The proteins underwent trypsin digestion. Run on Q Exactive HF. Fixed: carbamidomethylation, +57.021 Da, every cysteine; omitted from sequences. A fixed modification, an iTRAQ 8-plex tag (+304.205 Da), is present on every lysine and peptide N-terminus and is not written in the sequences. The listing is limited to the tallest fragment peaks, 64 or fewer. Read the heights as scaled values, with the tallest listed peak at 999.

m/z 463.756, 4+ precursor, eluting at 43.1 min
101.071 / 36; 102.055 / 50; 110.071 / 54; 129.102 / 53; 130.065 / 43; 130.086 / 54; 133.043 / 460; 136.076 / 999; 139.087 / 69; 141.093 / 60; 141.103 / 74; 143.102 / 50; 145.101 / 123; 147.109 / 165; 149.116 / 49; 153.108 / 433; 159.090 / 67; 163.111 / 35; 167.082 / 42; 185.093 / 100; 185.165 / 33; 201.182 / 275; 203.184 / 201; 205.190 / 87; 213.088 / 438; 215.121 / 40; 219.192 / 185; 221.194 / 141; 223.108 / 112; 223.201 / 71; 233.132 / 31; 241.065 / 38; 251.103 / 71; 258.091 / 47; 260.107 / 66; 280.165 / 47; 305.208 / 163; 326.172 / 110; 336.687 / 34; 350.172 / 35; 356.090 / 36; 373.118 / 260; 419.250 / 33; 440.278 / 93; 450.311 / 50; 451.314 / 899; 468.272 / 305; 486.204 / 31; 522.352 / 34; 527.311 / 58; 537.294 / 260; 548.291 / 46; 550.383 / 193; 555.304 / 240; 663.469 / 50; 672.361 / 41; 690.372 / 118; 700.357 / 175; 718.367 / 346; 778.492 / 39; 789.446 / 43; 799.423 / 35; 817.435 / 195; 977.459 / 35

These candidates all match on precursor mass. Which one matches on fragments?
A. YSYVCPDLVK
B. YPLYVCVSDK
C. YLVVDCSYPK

Option A: YSYVCPDLVK.

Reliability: 0.99
Peak labels: Imm-C(cam) at 133.043; Imm-Y at 136.076; internal PD-CO at 185.093; internal PD at 213.088; internal SY-CO at 223.108; internal SY at 251.103; internal CP at 258.091; internal VC at 260.107; whole tag at 305.208; internal PDL at 326.172; internal CPD at 373.118; a1 at 440.278; y1 at 451.314; b1 at 468.272; a2 at 527.311; b2-H2O at 537.294; y2 at 550.383; b2 at 555.304; y3 at 663.469; a3 at 690.372; b3-H2O at 700.357; b3 at 718.367; y4 at 778.492; b4-H2O at 799.423; b4 at 817.435; b5 at 977.459